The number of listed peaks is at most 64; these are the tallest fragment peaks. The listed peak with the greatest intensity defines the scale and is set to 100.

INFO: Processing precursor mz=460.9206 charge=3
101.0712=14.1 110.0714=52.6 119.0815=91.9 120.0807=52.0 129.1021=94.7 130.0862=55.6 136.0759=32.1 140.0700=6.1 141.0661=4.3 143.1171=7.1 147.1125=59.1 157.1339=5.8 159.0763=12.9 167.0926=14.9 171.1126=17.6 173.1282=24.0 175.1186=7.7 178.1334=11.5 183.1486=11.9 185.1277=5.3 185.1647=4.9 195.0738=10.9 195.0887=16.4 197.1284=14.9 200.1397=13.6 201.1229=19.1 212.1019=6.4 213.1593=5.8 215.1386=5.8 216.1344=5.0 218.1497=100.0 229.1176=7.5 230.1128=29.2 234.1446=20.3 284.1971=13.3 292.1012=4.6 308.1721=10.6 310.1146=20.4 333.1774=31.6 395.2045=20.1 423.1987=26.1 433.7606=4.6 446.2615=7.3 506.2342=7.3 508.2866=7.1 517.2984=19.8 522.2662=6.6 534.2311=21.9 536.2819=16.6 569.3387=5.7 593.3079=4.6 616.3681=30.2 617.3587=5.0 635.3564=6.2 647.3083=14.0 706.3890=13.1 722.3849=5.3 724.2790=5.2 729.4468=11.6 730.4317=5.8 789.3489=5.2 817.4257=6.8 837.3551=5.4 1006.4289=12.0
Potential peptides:
#1 TQLDGHLVALN[Deamidated]AK 99%
Modified residues: deamidation on N11 | Calculated monoisotopic mass: 1379.7409 Da | Error: -0.7 ppm | Intensity explained: 53% | Stretches of unproven order: T1-Q2, L3-G5
Annotated peaks: y2 = 218.1497 | y1-H2O = 129.1021 | y1 = 147.1125 | y1-NH3 = 130.0862 | H immonium = 110.0714 | y3 = 333.1774 | y6 = 616.3681 | b2 = 230.1128 | internal LDGH = 423.1987 | internal DGH = 310.1146 | y5 = 517.2984 | y2-NH3 = 201.1229 | y3^2+ = 167.0926 | Q immonium = 101.0712 | y2-H2O = 200.1397 | internal LVA = 284.1971 | y7 = 729.4468 | internal GHL = 308.1721 | y4 = 446.2615 | b2-H2O = 212.1019 | y8^2+ = 433.7606

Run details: Sample from Hyphomicrobium sp. MC8b. Sample conditions: strain: MC8b; material: cells; medium: mineral minimal medium; time: exponential phase; genome: PRJEB40967. The peptides come from proteins digested with trypsin. Acquisition was done on Q Exactive HF.